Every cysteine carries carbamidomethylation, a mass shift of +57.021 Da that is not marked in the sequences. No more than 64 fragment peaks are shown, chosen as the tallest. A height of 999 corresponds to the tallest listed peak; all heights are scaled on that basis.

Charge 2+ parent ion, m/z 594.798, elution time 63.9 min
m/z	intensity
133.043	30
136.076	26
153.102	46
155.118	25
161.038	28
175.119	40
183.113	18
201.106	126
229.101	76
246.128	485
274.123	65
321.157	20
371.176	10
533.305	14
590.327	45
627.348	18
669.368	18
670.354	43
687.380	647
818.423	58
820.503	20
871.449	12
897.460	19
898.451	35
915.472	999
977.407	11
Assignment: CIPMPGSTGLR
How sure: 99%
Modifications: only the fixed ones | Elemental formula: C49H85N15O15S2 | Calculated monoisotopic mass: 1187.5791 Da | Intensity explained: 92% | Backbone bonds with an ion: 6 of 10 | Precursor neutral mass: 1187.581 Da | Order not fixed by the main ion series: C1-I2, S7-L10
Assigned peaks:
| m/z | ion |
|---|---|
| 175.12 | y1 |
| 533.31 | y5 |
| 590.33 | y6 |
| 687.38 | y7 |
| 818.42 | y8 |
| 915.47 | y9 |
| 274.12 | b2 |
| 371.18 | b3 |
| 669.37 | y7-H2O |
| 670.35 | y7-NH3 |
| 897.46 | y9-H2O |
| 898.45 | y9-NH3 |
| 133.04 | a1 |
| 246.13 | a2 |
| 201.11 | int PM-CO |
| 229.10 | int PM |

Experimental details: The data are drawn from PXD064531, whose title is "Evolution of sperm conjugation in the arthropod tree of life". Sample conditions: organism: Cuerna striata; material: spermatostyles (pooled from several males); extract: SDS-PAGE gel slice, in-gel tryptic digest; fraction: gel slice 2. Proteolysis was carried out with trypsin. For these measurements the instrument was Orbitrap Fusion Lumos.